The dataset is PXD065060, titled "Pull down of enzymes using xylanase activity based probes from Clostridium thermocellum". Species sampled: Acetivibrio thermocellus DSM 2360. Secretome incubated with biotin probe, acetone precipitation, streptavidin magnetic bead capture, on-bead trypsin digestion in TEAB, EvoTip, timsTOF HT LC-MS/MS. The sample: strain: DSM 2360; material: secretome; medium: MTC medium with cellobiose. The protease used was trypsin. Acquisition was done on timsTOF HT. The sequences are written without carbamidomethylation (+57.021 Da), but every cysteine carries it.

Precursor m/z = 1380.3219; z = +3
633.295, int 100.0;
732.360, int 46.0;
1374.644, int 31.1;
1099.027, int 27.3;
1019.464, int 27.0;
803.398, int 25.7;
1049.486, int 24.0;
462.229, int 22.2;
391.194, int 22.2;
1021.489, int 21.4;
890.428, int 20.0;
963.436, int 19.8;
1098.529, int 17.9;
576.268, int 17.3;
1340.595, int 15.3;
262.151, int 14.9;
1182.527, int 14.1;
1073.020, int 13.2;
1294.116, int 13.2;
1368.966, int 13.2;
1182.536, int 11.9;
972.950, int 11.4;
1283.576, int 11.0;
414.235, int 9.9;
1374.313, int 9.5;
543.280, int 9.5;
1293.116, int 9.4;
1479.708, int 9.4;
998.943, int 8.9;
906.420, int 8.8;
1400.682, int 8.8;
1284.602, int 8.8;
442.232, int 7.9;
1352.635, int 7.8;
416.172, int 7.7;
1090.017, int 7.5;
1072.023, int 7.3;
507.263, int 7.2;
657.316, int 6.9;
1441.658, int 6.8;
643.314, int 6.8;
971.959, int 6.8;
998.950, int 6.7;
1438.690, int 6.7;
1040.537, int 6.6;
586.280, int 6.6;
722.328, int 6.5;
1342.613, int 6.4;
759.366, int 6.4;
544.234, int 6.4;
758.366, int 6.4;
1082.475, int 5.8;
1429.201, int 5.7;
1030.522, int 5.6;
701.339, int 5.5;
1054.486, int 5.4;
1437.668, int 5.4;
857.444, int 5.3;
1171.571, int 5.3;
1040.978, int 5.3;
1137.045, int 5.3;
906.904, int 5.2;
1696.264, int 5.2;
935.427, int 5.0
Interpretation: KGSSGEGGLFDYVNDRPYVSSSFM(+15.99)SVAISRVFGTAM(+31.99)SGK (very low, 30%)
Assigned peaks: 543.280 (y10²⁺); 890.428 (b17²⁺); 971.959 (b18²⁺); 1021.489 (b19²⁺); 1171.571 (y22-H2O²⁺); 1342.613 (b25²⁺)